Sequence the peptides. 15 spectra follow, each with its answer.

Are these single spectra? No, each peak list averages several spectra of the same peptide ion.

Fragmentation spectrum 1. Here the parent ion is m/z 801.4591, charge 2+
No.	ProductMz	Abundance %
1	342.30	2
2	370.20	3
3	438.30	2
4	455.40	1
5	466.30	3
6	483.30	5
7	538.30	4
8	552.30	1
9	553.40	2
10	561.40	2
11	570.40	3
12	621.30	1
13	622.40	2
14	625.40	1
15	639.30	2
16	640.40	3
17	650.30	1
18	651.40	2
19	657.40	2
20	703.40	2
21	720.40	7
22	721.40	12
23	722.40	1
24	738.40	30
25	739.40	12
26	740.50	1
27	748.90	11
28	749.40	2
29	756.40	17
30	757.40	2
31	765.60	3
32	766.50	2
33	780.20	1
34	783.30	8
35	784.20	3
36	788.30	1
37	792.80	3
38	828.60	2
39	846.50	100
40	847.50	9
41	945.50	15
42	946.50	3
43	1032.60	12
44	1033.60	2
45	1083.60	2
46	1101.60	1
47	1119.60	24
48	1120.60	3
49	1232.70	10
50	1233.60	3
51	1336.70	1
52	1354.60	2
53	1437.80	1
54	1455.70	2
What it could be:
1) AANIISSVPSTSLLTK | 99%
Modified residues: none
Source protein: ATP synthase subunit 4, mitochondrial (atp4, O94373)
Taxon: Schizosaccharomyces pombe
Annotated peaks:
y8	846.50
b8-H2O	738.40
y11	1119.60
b8	756.40
y9	945.50
y10	1032.60
y14-H2O(2+)	721.40
y12	1232.70
y8+i	847.50
b5	483.30
y11+i	1120.60
y12+i	1233.60
b4	370.20
b6	570.40
y9+i	946.50
b7-NH3	640.40
b5-NH3	466.30
b7	657.40
b7-H2O	639.30
b6-NH3	553.40
b8+i	757.40
y10+i	1033.60
y7	749.40
y5	561.40
b14-H2O	1336.70
b15-H2O	1437.80
y11-H2O	1101.60
b6-H2O	552.30

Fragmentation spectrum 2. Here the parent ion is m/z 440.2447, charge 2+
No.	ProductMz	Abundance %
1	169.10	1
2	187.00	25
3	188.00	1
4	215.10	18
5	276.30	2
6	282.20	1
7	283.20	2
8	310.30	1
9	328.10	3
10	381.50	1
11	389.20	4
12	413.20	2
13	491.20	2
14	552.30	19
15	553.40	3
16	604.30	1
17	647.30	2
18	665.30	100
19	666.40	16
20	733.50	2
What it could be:
1) DVLYLEK | 99%
Modified residues: none
Source protein: Zinc-type alcohol dehydrogenase-like protein C16A3.02c (SPBC16A3.02c, O42909)
Taxon: Schizosaccharomyces pombe
Annotated peaks:
y5	665.30
a2	187.00
y4	552.30
b2	215.10
y5+i	666.40
y3	389.20
b3	328.10
y4+i	553.40
b4	491.20
b5	604.30

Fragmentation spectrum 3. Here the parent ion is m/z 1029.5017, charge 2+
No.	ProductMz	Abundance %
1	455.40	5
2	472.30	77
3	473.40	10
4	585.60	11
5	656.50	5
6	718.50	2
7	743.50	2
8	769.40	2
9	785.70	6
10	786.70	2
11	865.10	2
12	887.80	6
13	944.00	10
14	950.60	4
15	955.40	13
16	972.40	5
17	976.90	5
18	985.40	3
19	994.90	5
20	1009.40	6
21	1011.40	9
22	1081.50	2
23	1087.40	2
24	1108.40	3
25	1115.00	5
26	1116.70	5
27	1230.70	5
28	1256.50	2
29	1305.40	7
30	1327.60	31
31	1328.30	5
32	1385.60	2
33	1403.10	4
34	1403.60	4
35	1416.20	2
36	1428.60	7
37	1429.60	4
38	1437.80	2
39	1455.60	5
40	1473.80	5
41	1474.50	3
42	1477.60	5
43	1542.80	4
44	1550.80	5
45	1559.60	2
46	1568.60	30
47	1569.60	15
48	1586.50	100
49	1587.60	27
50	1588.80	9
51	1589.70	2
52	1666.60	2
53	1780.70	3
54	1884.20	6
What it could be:
1) AVLGEC[Carbamidomethyl]TPDGSWEAIPLSR | 99%
Modified residues: carbamidomethylation on C6
Source protein: Protein phosphatase 2C homolog C10F6.17c (SPAC10F6.17c, O14189)
Taxon: Schizosaccharomyces pombe
Annotated peaks:
b15	1586.50
y4	472.30
y12	1327.60
b15-H2O	1568.60
b15+i	1587.60
b15-H2O+i	1569.60
y5	585.60
y4+i	473.40
y13	1428.60
b18	1884.20
y7	785.70
y11	1230.70
b14	1473.80
y6	656.50
y4-NH3	455.40
b14-H2O	1455.60
y13+i	1429.60
b11	1087.40
y7+i	786.70

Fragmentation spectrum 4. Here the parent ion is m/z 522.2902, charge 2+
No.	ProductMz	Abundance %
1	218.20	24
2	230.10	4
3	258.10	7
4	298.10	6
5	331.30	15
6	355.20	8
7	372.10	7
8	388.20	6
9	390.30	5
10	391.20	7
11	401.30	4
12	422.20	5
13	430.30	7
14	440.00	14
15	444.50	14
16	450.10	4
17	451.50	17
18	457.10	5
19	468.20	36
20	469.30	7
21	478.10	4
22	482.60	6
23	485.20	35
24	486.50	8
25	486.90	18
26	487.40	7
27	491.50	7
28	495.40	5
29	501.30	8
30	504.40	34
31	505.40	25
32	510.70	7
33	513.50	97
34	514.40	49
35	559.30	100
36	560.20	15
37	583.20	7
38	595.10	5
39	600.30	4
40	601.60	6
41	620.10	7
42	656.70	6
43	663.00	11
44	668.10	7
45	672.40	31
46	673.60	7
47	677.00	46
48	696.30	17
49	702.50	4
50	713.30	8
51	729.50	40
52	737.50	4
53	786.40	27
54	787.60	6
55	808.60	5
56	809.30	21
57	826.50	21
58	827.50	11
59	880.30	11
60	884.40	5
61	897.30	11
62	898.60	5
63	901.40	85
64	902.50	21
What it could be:
1) AADNIDLIAK | 99%
Modified residues: none
Source protein: Mitochondrial inner membrane m-AAA protease component yta12 (yta12, Q9HGM3)
Taxon: Schizosaccharomyces pombe
Annotated peaks:
y5	559.30
p-H2O(2+)	513.50
y8	901.40
b5-NH3	468.20
b5	485.20
y6	672.40
y7	786.40
y2	218.20
b8	826.50
b8-NH3	809.30
y8+i	902.50
y9(2+)	486.90
b7-NH3	696.30
y8(2+)	451.50
y3	331.30
y5+i	560.20
y4	444.50
b9-NH3	880.30
b9	897.30
b8+i	827.50
b4-NH3	355.20
b7	713.30
b3	258.10
b6-NH3	583.20
b4	372.10
y6+i	673.60
b5-NH3+i	469.30
y7+i	787.60
y8-NH3	884.40
b6	600.30
a3	230.10

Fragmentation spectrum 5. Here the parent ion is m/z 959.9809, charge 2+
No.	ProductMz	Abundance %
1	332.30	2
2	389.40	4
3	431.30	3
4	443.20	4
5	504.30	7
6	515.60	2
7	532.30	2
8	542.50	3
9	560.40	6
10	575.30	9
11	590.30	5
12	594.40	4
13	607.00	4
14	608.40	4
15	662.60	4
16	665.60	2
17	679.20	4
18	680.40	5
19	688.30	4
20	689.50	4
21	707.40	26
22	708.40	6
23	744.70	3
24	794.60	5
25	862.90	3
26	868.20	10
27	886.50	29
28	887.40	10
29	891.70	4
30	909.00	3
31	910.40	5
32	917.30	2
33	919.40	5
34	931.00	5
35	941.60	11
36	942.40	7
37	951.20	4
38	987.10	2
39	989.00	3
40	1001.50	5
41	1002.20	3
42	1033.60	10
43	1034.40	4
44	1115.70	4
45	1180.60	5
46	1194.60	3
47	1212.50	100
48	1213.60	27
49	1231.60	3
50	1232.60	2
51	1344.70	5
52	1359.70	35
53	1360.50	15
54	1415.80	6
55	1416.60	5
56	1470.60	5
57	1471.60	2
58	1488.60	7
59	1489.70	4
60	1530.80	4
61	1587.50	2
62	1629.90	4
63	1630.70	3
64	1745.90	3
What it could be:
1) ALFVEFPNDPTLADVDR | 99%
Modified residues: none
Source protein: Alpha-glucosidase (agl1, Q9C0Y4)
Taxon: Schizosaccharomyces pombe
Annotated peaks:
y11	1212.50
y12	1359.70
y8	886.50
b6	707.40
y12+i	1360.50
y8+i	887.40
y15(2+)	868.20
b9	1033.60
y5	575.30
y4	504.30
b5	560.40
b13	1415.80
b6+i	708.40
y12(2+)	680.40
b12	1344.70
y14(2+)	794.60
y9	1001.50
y10	1115.70
y6	688.30
b9+i	1034.40
b14	1530.80
b15	1629.90
p-H2O(2+)	951.20
y11(2+)	607.00
b4	431.30
y11-H2O	1194.60
b11	1231.60
b11+i	1232.60
a5	532.30
b3	332.30

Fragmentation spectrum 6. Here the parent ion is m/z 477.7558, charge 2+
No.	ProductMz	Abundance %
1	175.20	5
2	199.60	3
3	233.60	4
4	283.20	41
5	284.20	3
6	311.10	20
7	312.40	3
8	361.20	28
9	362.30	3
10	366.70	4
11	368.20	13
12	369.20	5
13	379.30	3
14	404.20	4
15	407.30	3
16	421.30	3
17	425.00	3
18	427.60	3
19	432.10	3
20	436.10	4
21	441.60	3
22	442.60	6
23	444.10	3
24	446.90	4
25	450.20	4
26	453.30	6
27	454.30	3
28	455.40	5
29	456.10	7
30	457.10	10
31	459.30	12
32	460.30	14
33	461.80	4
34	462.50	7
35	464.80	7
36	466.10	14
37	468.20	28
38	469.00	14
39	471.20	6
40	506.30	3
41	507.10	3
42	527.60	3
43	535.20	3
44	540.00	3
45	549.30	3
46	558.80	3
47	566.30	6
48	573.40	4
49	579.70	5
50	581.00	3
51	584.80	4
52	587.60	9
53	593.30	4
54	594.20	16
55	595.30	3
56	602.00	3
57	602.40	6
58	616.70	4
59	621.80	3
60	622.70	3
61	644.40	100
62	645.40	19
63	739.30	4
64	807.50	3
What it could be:
1) FYGLIGER | 95%
Modified residues: none
Source protein: Pre-mRNA-splicing factor cwf22 (cwf22, Q9P6R9)
Taxon: Schizosaccharomyces pombe
Annotated peaks:
y6	644.40
a2	283.20
y3	361.20
b2	311.10
y6+i	645.40
b5	594.20
b3	368.20
y5	587.60
y1	175.20
b5+i	595.30
y7	807.50
y3+i	362.30

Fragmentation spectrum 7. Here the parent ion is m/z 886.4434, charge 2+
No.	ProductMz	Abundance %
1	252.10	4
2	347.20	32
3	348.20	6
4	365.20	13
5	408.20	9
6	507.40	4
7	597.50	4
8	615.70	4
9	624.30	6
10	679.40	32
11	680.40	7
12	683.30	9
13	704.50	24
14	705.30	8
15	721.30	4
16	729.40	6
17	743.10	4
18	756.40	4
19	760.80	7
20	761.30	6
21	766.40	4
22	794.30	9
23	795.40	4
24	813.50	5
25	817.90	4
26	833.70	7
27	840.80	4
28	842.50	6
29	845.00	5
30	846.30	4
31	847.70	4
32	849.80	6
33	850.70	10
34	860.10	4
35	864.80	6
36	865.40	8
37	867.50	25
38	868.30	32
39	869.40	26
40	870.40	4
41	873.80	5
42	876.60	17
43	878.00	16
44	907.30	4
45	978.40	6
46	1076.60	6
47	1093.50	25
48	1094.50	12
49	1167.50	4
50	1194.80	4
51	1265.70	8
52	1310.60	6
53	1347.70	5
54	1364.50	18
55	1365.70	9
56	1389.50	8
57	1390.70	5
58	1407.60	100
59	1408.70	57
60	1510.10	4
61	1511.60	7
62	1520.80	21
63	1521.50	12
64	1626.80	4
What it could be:
1) HNLPGSC[Carbamidomethyl]VLDTAVFNK | 99%
Modified residues: carbamidomethylation on C7
Source protein: Long-chain-fatty-acid--CoA ligase 1 (lcf1, O60135)
Taxon: Schizosaccharomyces pombe
Annotated peaks:
y13	1407.60
y13+i	1408.70
b3-H2O	347.20
y6	679.40
b10	1093.50
y13(2+)	704.50
y14	1520.80
b13	1364.50
b3	365.20
b10+i	1094.50
b13(2+)	683.30
y7	794.30
b13+i	1365.70
y3	408.20
b8	865.40
b12	1265.70
y6+i	680.40
y14(2+)	760.80
b14	1511.60
b10-NH3	1076.60
b9	978.40
y12	1310.60
b13-NH3	1347.70
y15(2+)	817.90
y4	507.40
b14(2+)	756.40
b7	766.40
b2	252.10
y7+i	795.40

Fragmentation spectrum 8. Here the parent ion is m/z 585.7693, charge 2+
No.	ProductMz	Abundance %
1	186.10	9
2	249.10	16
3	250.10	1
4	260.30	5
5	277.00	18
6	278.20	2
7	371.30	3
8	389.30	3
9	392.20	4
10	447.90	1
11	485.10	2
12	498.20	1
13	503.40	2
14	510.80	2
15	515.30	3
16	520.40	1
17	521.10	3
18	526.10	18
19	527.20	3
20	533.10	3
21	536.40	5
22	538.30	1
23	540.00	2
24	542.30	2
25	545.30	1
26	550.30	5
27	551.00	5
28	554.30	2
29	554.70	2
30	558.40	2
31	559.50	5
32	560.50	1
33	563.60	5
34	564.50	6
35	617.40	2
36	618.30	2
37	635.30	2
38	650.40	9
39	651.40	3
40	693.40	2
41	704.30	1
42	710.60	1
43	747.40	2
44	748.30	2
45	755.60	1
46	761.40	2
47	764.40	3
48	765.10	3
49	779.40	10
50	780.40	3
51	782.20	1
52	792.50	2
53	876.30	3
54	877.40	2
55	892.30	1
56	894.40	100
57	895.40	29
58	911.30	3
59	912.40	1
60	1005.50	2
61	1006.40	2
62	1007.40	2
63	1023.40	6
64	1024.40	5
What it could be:
1) FEDENFELK | 99%
Modified residues: none
Source protein: 40 kDa peptidyl-prolyl cis-trans isomerase (wis2, Q11004)
Taxon: Schizosaccharomyces pombe
Annotated peaks:
y7	894.40
y7+i	895.40
b2	277.00
a2	249.10
y6	779.40
y5	650.40
y8	1023.40
y4	536.40
y2	260.30
b3	392.20
y3-H2O	371.30
y6+i	780.40
y3	389.30
b7	911.30
y5+i	651.40
b4	521.10
y7-H2O	876.30
b6-H2O	764.40
b8-NH3	1007.40
b5	635.30
b7+i	912.40

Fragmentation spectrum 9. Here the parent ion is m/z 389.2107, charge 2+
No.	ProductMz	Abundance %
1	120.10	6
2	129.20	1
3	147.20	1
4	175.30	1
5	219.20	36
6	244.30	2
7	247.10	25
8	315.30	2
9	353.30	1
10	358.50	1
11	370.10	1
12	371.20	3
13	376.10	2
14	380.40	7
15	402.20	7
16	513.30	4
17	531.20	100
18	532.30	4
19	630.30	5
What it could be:
1) FVESAPK | 99%
Modified residues: none
Source protein: Large ribosomal subunit protein bL12m (mrpl12, Q9USJ9)
Taxon: Schizosaccharomyces pombe
Annotated peaks:
y5	531.20
a2	219.20
b2	247.10
y4	402.20
p-H2O(2+)	380.40
y6	630.30
y5-H2O	513.30
y5+i	532.30
y2	244.30
b3	376.10

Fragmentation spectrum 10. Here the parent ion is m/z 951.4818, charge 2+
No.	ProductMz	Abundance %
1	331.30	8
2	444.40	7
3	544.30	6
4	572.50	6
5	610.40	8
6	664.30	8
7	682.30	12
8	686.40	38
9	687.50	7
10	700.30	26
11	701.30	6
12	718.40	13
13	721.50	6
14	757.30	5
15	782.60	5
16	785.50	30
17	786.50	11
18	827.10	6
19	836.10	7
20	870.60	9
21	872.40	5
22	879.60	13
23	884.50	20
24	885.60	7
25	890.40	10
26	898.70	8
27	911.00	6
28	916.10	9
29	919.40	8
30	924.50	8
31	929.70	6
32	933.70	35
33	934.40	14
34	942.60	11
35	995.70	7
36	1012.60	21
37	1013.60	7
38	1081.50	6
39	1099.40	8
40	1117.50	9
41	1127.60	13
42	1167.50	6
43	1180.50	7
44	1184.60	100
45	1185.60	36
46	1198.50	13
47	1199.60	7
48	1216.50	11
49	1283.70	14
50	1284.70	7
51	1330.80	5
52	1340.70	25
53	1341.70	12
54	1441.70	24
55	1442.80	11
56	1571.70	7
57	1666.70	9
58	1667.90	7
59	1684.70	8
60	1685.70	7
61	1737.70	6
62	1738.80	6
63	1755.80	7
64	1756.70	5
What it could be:
1) GSSGGDTGVGDQVVNQLLAK | 99%
Modified residues: none
Source protein: Vesicular-fusion protein sec18 (sec18, Q9P7Q4)
Taxon: Schizosaccharomyces pombe
Annotated peaks:
y11	1184.60
y6	686.40
y11+i	1185.60
y7	785.50
b9-H2O	700.30
y13	1340.70
y14	1441.70
y9	1012.60
y8	884.50
y12	1283.70
b14-H2O	1198.50
y18(2+)	879.60
b9	718.40
y10	1127.60
y13+i	1341.70
p-H2O(2+)	942.60
b14	1216.50
y14+i	1442.80
y7+i	786.50
b11	890.40
b18-H2O	1666.70
y18-H2O(2+)	870.60
b13	1117.50
b13-H2O	1099.40
b18	1684.70
y3	331.30
y17(2+)	836.10
b18+i	1685.70
b19	1755.80
y9+i	1013.60
b17	1571.70
y8+i	885.60
y12+i	1284.70
y4	444.40
y6+i	687.50
y9-NH3	995.70
y14(2+)	721.50
y5	572.50
b7-H2O	544.30
b9-H2O+i	701.30
b19-H2O	1737.70
b11-H2O	872.40
b19+i	1756.70
b10-H2O	757.30

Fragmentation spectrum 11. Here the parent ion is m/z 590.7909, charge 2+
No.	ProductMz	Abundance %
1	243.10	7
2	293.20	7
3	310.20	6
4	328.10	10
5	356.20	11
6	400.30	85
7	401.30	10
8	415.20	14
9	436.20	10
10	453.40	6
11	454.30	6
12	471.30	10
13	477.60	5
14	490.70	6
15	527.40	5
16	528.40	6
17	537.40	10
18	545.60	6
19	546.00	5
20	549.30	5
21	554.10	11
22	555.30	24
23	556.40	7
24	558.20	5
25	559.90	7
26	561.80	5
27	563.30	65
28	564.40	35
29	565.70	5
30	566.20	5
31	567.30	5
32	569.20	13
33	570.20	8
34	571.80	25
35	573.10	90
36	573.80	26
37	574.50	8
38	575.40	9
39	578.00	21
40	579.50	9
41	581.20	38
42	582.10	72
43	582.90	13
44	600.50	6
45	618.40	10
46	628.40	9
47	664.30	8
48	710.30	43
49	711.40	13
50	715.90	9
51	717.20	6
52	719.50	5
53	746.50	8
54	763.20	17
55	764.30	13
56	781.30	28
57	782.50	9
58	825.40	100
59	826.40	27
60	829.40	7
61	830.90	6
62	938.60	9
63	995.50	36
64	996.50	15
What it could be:
1) GQGIDFYPAGR | 99%
Modified residues: none
Source protein: Homoaconitase, mitochondrial (lys2, Q9UT74)
Taxon: Schizosaccharomyces pombe
Annotated peaks:
y7	825.40
y4	400.30
p-H2O(2+)	582.10
y5	563.30
y6	710.30
y9	995.50
b7	781.30
y7+i	826.40
y9+i	996.50
y6+i	711.40
b4	356.20
b6	618.40
b5	471.30
y4+i	401.30
y8	938.60
b3	243.10

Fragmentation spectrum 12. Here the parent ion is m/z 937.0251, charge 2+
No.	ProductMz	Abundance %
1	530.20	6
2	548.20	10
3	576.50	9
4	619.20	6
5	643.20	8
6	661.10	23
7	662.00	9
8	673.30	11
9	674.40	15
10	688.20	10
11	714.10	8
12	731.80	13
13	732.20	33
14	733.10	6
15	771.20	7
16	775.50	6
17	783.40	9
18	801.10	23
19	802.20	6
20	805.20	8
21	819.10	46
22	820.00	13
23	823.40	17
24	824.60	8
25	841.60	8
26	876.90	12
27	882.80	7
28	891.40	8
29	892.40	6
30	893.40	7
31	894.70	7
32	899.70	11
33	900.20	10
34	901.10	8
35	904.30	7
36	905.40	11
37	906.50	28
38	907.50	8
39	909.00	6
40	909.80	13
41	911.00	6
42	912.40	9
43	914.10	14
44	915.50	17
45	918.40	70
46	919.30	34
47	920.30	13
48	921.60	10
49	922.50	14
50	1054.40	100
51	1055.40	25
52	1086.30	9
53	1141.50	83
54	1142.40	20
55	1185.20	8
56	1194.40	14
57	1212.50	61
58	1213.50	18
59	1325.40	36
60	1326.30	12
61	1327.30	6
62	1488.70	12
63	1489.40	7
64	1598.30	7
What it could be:
1) EALAYLASPAVVAASAIAGK | 90%
Modified residues: none
Source protein: Homoaconitase, mitochondrial (lys2, Q9UT74)
Taxon: Schizosaccharomyces pombe
Annotated peaks:
y12	1054.40
y13	1141.50
y14	1212.50
b8	819.10
y15	1325.40
b7	732.20
y12+i	1055.40
b6	661.10
y13+i	1142.40
y14+i	1213.50
y14-H2O	1194.40
b8+i	820.00
y15+i	1326.30
y16	1488.70
b5	548.20
y8	688.20
b6+i	662.00
b11	1086.30
b6-H2O	643.20
b7-H2O	714.10
y17-H2O(2+)	771.20
b5-H2O	530.20
b7+i	733.10

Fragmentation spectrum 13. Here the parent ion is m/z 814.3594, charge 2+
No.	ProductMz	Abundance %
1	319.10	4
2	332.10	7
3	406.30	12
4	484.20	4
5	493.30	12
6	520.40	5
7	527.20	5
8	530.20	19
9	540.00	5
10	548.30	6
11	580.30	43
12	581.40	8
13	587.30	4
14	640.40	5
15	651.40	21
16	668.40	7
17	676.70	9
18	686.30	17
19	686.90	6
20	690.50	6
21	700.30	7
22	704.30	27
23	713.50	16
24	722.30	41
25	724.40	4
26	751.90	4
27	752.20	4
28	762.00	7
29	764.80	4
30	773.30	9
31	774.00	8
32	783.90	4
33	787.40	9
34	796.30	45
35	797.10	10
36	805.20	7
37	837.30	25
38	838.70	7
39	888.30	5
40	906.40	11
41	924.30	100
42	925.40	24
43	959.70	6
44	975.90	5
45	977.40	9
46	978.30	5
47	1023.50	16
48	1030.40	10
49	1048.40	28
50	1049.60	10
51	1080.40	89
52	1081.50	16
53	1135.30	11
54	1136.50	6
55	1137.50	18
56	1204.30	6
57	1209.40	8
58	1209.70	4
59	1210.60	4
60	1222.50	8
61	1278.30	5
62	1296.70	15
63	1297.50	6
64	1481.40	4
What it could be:
1) AIM[Oxidation]SEGVSDAASSSGDK | 99%
Modified residues: oxidation on M3
Source protein: Nuclear control of ATPase protein 2 (nca2, O74963)
Taxon: Schizosaccharomyces pombe
Annotated peaks:
y10	924.30
y12	1080.40
y6	580.30
y8	722.30
b11	1048.40
b7	704.30
y9	837.30
y10+i	925.40
y7	651.40
b5-H2O	530.20
b7-H2O	686.30
y12+i	1081.50
y15-H2O(2+)	713.50
y11	1023.50
y14	1296.70
y5	493.30
y4	406.30
b9	906.40
b12	1135.30
b11-H2O	1030.40
b11+i	1049.60
b10	977.40
b8-H2O	773.30
y6+i	581.40
y13	1209.40
b13	1222.50
b3	332.10
y14+i	1297.50
b12+i	1136.50
b5	548.30
b9-H2O	888.30
b10+i	978.30
a5	520.40
y3	319.10
b6-H2O	587.30
b16	1481.40

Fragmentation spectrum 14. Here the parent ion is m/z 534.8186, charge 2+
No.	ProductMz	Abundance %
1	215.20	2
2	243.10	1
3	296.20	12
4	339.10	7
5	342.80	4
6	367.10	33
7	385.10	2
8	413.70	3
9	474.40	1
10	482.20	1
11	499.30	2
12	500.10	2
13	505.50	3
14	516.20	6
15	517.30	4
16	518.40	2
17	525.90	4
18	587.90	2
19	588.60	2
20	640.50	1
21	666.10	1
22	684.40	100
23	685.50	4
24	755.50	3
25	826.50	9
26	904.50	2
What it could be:
1) EIAAPIDLVK | 99%
Modified residues: none
Source protein: Probable pyridoxal 5'-phosphate synthase subunit PDX1 (snz1, O14027)
Taxon: Schizosaccharomyces pombe
Annotated peaks:
y6	684.40
b4-H2O	367.10
b3-H2O	296.20
y8	826.50
y6+i	685.50
p-H2O(2+)	525.90
y6(2+)	342.80
y7	755.50
y8(2+)	413.70
b9-H2O	904.50
b2	243.10
b5	482.20

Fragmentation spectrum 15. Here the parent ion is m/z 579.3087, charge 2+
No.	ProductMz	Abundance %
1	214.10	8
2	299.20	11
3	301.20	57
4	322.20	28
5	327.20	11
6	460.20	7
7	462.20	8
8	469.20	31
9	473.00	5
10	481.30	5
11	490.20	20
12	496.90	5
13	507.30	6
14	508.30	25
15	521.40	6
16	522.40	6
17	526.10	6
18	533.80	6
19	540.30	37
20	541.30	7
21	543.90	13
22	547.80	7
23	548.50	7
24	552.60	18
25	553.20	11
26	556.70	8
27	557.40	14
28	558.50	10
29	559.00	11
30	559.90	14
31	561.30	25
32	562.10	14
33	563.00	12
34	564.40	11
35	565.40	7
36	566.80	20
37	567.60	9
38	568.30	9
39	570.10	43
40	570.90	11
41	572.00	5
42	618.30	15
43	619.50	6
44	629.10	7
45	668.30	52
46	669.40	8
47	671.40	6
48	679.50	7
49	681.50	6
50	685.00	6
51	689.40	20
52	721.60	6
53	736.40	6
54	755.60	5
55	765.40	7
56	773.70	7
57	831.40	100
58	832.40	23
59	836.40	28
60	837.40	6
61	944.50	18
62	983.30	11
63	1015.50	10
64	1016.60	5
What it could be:
1) AAALYQAFFR | 99%
Modified residues: none
Source protein: Protein transport protein sec61 subunit alpha (sec61, P79088)
Taxon: Schizosaccharomyces pombe
Annotated peaks:
y6	831.40
y5	668.30
p-H2O(2+)	570.10
y4	540.30
y3	469.20
b8	836.40
y2	322.20
y8(2+)	508.30
y6+i	832.40
b7	689.40
b5	490.20
y7	944.50
b6	618.30
y9(2+)	543.90
b4	327.20
a4	299.20
y8	1015.50
y5+i	669.40
b3	214.10
y4+i	541.30
b8+i	837.40
b7-H2O	671.40
y8+i	1016.60

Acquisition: The sample is from Schizosaccharomyces pombe. The peptide ions were fragmented by CID. MS2 resolution: low (0.5 m/z tolerance).